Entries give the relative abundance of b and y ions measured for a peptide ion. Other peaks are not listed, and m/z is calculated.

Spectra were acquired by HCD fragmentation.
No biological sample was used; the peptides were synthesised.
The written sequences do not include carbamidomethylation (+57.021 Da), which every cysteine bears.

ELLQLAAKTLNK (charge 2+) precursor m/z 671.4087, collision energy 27
147.11	0.21 (y1+)
243.13	0.88 (b2+)
261.16	0.33 (y2+)
356.22	0.29 (b3+)
374.24	0.11 (y3+)
429.77	0.04 (y8++)
475.29	0.26 (y4+)
484.28	0.35 (b4+)
484.79	0.13 (b9++)
493.80	0.27 (y9++)
541.33	0.02 (b10++)
550.35	0.91 (y10++)
597.36	0.20 (b5+)
603.38	0.22 (y5+)
606.89	0.16 (y11++)
668.40	0.13 (b6+)
674.42	0.53 (y6+)
739.43	0.08 (b7+)
745.46	1.00 (y7+)
858.54	0.69 (y8+)
867.53	0.03 (b8+)
968.58	0.10 (b9+)
986.60	0.39 (y9+)
1081.66	0.06 (b10+)
1099.68	0.17 (y10+)
1195.70	0.07 (b11+)

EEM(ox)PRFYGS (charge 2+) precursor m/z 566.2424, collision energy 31
106.05	0.23 (y1+)
163.07	0.25 (y2+)
259.09	0.11 (b2+)
326.13	0.03 (y3+)
363.68	0.02 (y6++)
406.13	0.06 (b3+)
437.20	0.03 (y7++)
473.20	0.01 (y4+)
629.30	0.05 (y5+)
659.28	0.03 (b5+)
726.36	1.00 (y6+)
806.35	0.04 (b6+)
873.39	0.18 (y7+)
969.41	0.04 (b7+)
1002.43	0.01 (y8+)
1026.43	0.03 (b8+)

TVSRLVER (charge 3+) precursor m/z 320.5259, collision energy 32
175.12	0.72 (y1+)
201.12	0.04 (b2+)
202.12	0.04 (y3++)
304.16	0.11 (y2+)
336.71	0.05 (y5++)
380.23	1.00 (y6++)
403.23	0.23 (y3+)
429.76	0.49 (y7++)
444.26	0.02 (b4+)
516.31	0.41 (y4+)
557.34	0.11 (b5+)
656.41	0.07 (b6+)

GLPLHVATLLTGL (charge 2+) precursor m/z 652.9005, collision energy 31
132.10	0.25 (y1+)
171.11	0.14 (b2+)
189.12	0.66 (y2+)
268.17	0.05 (b3+)
290.17	0.83 (y3+)
403.26	0.16 (y4+)
451.78	0.15 (b9++)
518.31	0.18 (b5+)
558.84	0.21 (b11++)
617.38	0.22 (b6+)
688.42	0.15 (y7+)
789.46	0.41 (b8+)
902.55	1.00 (b9+)
1015.63	0.80 (b10+)
1116.68	0.19 (b11+)
1173.70	0.09 (b12+)

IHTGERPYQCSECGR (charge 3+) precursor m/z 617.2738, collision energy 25
251.15	0.36 (b2+)
352.20	0.05 (b3+)
621.79	0.01 (b10++)
656.78	0.02 (y10++)
749.81	0.19 (y12++)
768.28	0.02 (y6+)
800.34	1.00 (y13++)
868.86	0.03 (y14++)

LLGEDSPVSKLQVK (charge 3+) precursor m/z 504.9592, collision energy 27
147.11	0.02 (y1+)
227.18	0.11 (b2+)
246.18	0.01 (y2+)
449.79	0.04 (y8++)
493.31	0.06 (y9++)
550.82	0.05 (y10++)
615.34	0.03 (y11++)
643.85	1.00 (y12++)
700.39	0.19 (y13++)
702.45	0.02 (y6+)
898.57	0.04 (y8+)

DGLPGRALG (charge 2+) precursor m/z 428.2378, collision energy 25
173.06	0.03 (b2+)
285.67	0.52 (y6++)
286.14	0.07 (b3+)
342.21	0.03 (y7++)
473.28	0.05 (y5+)
570.34	1.00 (y6+)
667.35	0.02 (b7+)
683.42	0.01 (y7+)

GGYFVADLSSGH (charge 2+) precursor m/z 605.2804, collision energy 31
156.08	0.25 (y1+)
213.10	0.20 (y2+)
278.11	0.60 (b3+)
300.13	0.21 (y3+)
387.16	0.29 (y4+)
425.18	0.22 (b4+)
466.73	0.02 (y9++)
500.25	0.25 (y5+)
524.25	0.07 (b5+)
595.29	0.02 (b6+)
615.27	0.30 (y6+)
686.31	1.00 (y7+)
710.31	0.09 (b7+)
785.38	0.55 (y8+)
823.40	0.05 (b8+)
932.45	0.23 (y9+)

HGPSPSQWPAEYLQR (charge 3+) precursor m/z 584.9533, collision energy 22
175.12	0.02 (y1+)
303.18	0.02 (y2+)
346.16	0.02 (b7++)
379.17	0.06 (b4+)
416.26	0.02 (y3+)
438.73	0.92 (y7++)
439.20	0.14 (b8++)
487.73	0.06 (b9++)
523.25	0.04 (b10++)
531.77	0.22 (y8++)
563.26	0.06 (b6+)
579.32	0.08 (y4+)
587.77	0.04 (b11++)
691.32	0.81 (b7+)
708.37	0.12 (y5+)
779.40	0.14 (y6+)
876.46	1.00 (y7+)
877.40	0.48 (b8+)
1062.54	0.08 (y8+)

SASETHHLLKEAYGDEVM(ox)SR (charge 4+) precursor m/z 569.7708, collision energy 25
159.08	0.21 (b2+)
254.63	0.03 (y4++)
262.15	0.04 (y2+)
376.67	0.02 (y6++)
409.19	0.15 (y3+)
486.71	0.02 (y8++)
489.91	0.02 (b13+++)
508.25	0.10 (y4+)
547.26	0.04 (b15+++)
555.28	0.03 (y14+++)
590.28	0.07 (b16+++)
634.64	0.03 (y16+++)
637.30	0.05 (y5+)
677.66	0.05 (y17+++)
701.32	0.06 (b19+++)
706.67	1.00 (y18+++)
707.34	0.54 (y12++)
730.35	0.11 (y19+++)
734.36	0.03 (b13++)
752.32	0.03 (y6+)
762.88	0.03 (b14++)
763.88	0.03 (y13++)
809.35	0.08 (y7+)
820.39	0.03 (b15++)
832.41	0.03 (y14++)
884.91	0.12 (b16++)
934.44	0.01 (b17++)
972.41	0.02 (y8+)

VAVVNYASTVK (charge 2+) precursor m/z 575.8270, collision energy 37
147.11	0.10 (y1+)
171.11	1.00 (b2+)
246.18	0.09 (y2+)
270.18	0.32 (b3+)
347.23	0.12 (y3+)
434.26	0.25 (y4+)
505.30	0.21 (y5+)
668.36	0.15 (y6+)
782.40	0.34 (y7+)
881.47	0.25 (y8+)
980.54	0.10 (y9+)
1051.58	0.05 (y10+)

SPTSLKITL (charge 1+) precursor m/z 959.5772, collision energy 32
185.09	0.07 (b2+)
233.15	0.03 (y2+)
286.14	0.09 (b3+)
373.17	0.33 (b4+)
474.33	0.30 (y4+)
486.26	0.42 (b5+)
587.41	0.06 (y5+)
614.35	0.50 (b6+)
674.44	0.03 (y6+)
727.43	1.00 (b7+)
828.48	0.25 (b8+)
872.55	0.02 (y8+)

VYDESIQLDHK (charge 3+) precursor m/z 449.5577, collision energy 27
147.11	0.08 (y1+)
263.14	0.13 (b2+)
284.17	0.39 (y2+)
320.67	0.03 (y5++)
377.22	0.01 (y6++)
378.17	0.05 (b3+)
399.20	0.19 (y3+)
420.73	0.18 (y7++)
485.25	0.22 (y8++)
507.21	0.02 (b4+)
512.28	0.39 (y4+)
542.77	0.88 (y9++)
594.24	0.08 (b5+)
624.30	1.00 (y10++)
640.34	0.56 (y5+)
753.43	0.23 (y6+)
840.46	0.51 (y7+)
969.50	0.21 (y8+)
1084.53	0.12 (y9+)